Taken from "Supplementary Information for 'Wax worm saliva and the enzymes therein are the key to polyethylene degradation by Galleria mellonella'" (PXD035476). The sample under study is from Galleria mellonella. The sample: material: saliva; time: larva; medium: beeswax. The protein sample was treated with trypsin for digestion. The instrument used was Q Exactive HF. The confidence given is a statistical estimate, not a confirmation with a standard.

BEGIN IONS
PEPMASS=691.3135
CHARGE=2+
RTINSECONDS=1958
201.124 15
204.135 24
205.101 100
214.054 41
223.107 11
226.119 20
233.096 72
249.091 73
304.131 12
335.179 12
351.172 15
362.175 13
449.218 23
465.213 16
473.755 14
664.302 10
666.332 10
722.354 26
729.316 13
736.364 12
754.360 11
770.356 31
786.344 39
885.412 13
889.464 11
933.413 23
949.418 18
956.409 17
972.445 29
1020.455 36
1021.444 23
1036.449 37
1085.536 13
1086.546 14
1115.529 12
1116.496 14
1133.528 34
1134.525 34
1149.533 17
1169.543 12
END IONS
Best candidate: TM[Oxidation]LSYGTYNMGK [90%]; else TMLSYGTYNM[Oxidation]GK [10%]
The doubt is over which residue is modified.
Modifications: oxidation on M2
Monoisotopic mass: 1380.6054 Da
Precursor mass error: +5.1 ppm
Intensity explained: 34%
Bond coverage: 6 of 11
Protein match: Basic juvenile hormone-suppressible protein 1 (LOC113509921, A0A6J1WF64)
Residues: 403-414
Assigned peaks, assuming the first:
  249.091 b2
  1020.455 y9
  1134.525 y10 iso1
  1133.528 y10
  770.356 y7
  204.135 y2
  449.218 y4
  933.413 b8
  1116.496 y10-NH3
  362.175 b3
  335.179 y3
  1115.529 y10-H2O